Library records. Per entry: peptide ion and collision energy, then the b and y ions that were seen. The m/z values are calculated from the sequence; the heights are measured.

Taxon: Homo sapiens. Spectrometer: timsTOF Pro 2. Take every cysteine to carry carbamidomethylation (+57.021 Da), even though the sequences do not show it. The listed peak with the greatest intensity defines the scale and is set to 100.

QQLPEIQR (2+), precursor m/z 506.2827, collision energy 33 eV
{303.178, 43%} [y2]
{370.208, 100%} [b3]
{545.304, 21%} [y4]
{642.357, 57%} [y5]
{755.441, 22%} [y6]

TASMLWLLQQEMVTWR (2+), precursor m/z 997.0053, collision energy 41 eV
{260.124, 28%} [b3]
{361.198, 34%} [y2]
{391.165, 41%} [b4]
{462.246, 100%} [y3]
{504.249, 31%} [b5]
{561.314, 10%} [y4]
{690.328, 43%} [b6]
{692.355, 23%} [y5]
{803.412, 27%} [b7]
{821.397, 41%} [y6]
{916.496, 28%} [b8]
{949.456, 26%} [y7]
{1044.555, 14%} [b9]
{1077.515, 68%} [y8]
{1172.613, 16%} [b10]
{1190.599, 35%} [y9]
{1301.656, 28%} [b11]
{1303.683, 13%} [y10]
{1432.696, 11%} [b12]
{1489.762, 12%} [y11]
{1531.765, 25%} [b13]
{1632.812, 26%} [b14]

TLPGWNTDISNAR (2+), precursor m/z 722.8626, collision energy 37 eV
{246.156, 18%} [y2]
{360.199, 30%} [y3]
{447.231, 82%} [y4]
{555.293, 26%} [b5]
{560.315, 61%} [y5]
{675.342, 100%} [y6]
{776.390, 91%} [y7]
{885.410, 27%} [b8]
{890.433, 79%} [y8]
{998.494, 8%} [b9]
{1076.512, 39%} [y9]
{1133.533, 93%} [y10]
{1230.586, 50%} [y11]

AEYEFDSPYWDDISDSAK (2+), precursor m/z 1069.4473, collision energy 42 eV
{364.150, 85%} [b3]
{420.209, 100%} [y4]
{493.193, 45%} [b4]
{507.241, 41%} [y5]
{620.325, 11%} [y6]
{640.261, 58%} [b5]
{735.352, 58%} [y7]
{755.288, 54%} [b6]
{842.320, 55%} [b7]
{850.379, 11%} [y8]
{939.373, 44%} [b8]
{1036.458, 54%} [y9]
{1102.436, 20%} [b9]
{1199.521, 42%} [y10]
{1288.516, 46%} [b10]
{1296.574, 68%} [y11]
{1403.543, 20%} [b11]
{1498.633, 46%} [y13]
{1645.702, 36%} [y14]

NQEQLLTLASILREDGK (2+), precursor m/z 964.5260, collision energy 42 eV
{243.109, 100%} [b2]
{500.210, 59%} [b4]
{726.378, 8%} [b6]
{827.426, 30%} [b7]
{830.473, 21%} [y7]
{917.505, 35%} [y8]
{988.542, 25%} [y9]
{1011.547, 17%} [b9]

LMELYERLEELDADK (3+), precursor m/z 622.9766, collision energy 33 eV
{262.140, 69%} [y2]
{333.177, 100%} [y3]
{448.204, 68%} [y4]
{609.304, 76%} [y10(2+)]
{690.330, 27%} [y6]
{690.836, 68%} [y11(2+)]
{747.378, 55%} [y12(2+)]
{811.899, 78%} [y13(2+)]
{819.373, 26%} [y7]
{877.419, 51%} [y14(2+)]
{932.457, 31%} [y8]
{935.466, 55%} [b7]
{1306.635, 8%} [b10]

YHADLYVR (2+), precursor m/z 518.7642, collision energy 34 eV
{301.130, 40%} [b2]
{437.251, 44%} [y3]
{550.335, 61%} [y4]
{665.362, 77%} [y5]
{736.399, 100%} [y6]

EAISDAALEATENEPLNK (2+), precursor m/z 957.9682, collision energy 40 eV
{374.240, 52%} [y3]
{471.293, 53%} [y4]
{516.230, 61%} [b5]
{587.267, 83%} [b6]
{600.335, 100%} [y5]
{658.304, 53%} [b7]
{714.378, 32%} [y6]
{771.388, 54%} [b8]
{843.421, 10%} [y7]
{900.431, 55%} [b9]
{944.468, 68%} [y8]
{971.468, 57%} [b10]
{1015.505, 43%} [y9]
{1144.548, 19%} [y10]
{1201.558, 17%} [b12]
{1257.632, 39%} [y11]
{1315.601, 21%} [b13]
{1328.669, 54%} [y12]
{1399.706, 88%} [y13]
{1514.733, 53%} [y14]

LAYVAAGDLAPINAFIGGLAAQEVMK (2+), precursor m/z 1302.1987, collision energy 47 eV
{377.222, 33%} [y3]
{447.260, 26%} [b4]
{506.264, 35%} [y4]
{518.297, 56%} [b5]
{589.334, 23%} [b6]
{634.323, 6%} [y5]
{646.356, 23%} [b7]
{705.360, 73%} [y6]
{761.383, 50%} [b8]
{776.397, 49%} [y7]
{874.467, 34%} [b9]
{889.481, 31%} [y8]
{945.504, 100%} [b10]
{946.503, 69%} [y9]
{1003.524, 13%} [y10]
{1116.608, 34%} [y11]
{1155.641, 17%} [b12]
{1263.677, 44%} [y12]
{1269.684, 6%} [b13]
{1448.757, 53%} [y14]